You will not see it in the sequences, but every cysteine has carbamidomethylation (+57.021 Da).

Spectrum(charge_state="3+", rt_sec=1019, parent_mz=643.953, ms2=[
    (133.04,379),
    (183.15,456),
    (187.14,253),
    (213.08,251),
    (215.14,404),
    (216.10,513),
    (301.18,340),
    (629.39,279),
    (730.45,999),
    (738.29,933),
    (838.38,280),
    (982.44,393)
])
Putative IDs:
1. SQLDHEGASGPICKECAA 0.60
2. something unlisted 0.40
Marked peaks: 738.29 is y6; 216.10 is b2; 838.38 is b8; 982.44 is b10; 301.18 is a3; 133.04 is immonium C(cam)

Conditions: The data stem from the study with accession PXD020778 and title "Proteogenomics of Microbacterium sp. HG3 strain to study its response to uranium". Sample organism: Microbacterium sp. Experimental condition: strain: HG3. The protease used was trypsin. MS/MS acquired on Q Exactive HF.